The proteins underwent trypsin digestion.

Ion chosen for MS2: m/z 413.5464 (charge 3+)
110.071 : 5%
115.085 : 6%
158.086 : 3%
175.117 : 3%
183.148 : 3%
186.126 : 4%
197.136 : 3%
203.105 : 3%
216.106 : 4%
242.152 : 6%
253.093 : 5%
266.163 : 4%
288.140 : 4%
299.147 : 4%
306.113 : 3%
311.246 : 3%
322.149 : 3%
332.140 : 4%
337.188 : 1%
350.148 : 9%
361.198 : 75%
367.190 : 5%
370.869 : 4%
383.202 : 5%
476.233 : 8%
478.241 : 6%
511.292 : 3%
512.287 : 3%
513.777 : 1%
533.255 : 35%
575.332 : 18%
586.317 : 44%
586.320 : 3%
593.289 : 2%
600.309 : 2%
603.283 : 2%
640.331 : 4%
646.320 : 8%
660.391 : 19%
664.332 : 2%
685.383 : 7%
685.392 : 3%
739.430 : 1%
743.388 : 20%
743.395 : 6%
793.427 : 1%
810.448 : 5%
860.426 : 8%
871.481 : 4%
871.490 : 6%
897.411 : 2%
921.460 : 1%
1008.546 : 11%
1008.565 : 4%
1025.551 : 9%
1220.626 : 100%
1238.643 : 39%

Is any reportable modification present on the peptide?
Negative.

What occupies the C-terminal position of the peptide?
R = arginine.

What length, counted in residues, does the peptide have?
The peptide has 10 residues.

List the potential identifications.
ETHKPLGDWR
Confidence: very strong

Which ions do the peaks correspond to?
361.198,y2
1238.643,prec
533.255,y4
743.388,y6
1008.546,y8
350.148,b3-H2O
476.233,y3
646.320,y5
860.426,b8-H2O
478.241,b4-H2O
110.071,Imm-H
288.140,b5-H2O(2+)
871.481,y7
158.086,y1-NH3
175.117,y1
203.105,a2
593.289,b5

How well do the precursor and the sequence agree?
Error -2.4 ppm vs. calculated m/z 413.5474.

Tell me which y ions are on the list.
y1, y2, y3, y4, y5, y6, y7 and y8.

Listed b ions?
b5.